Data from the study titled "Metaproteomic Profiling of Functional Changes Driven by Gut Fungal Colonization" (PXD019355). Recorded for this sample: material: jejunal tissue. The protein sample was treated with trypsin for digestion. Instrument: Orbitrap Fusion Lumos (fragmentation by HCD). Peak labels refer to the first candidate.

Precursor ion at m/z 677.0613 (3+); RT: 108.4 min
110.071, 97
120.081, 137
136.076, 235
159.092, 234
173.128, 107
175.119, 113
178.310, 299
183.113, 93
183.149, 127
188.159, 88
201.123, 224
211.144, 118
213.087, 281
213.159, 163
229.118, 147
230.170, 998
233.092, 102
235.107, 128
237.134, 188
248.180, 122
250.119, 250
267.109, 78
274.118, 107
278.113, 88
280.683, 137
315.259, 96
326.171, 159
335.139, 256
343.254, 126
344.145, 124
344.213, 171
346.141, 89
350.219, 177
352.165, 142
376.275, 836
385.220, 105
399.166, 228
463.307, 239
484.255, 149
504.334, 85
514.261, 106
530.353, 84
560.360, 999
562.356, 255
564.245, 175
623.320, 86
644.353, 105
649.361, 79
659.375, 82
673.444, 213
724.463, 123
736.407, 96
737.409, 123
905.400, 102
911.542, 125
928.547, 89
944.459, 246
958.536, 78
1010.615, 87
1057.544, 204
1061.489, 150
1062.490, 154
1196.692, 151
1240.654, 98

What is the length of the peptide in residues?
16 amino acid residues.

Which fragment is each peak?
- y1, 376.275
- y2, 463.307
- y3, 560.360
- y3^2, 280.683
- y4, 673.444
- b2, 237.134
- b3, 350.219
- b5, 644.353
- b8, 944.459
- b9, 1057.544
- imm H, 110.071
- imm F, 120.081
- whole tag, 230.170

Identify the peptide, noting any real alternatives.
1. VHIFFQDGLVTVIPSK(+229.16): 99%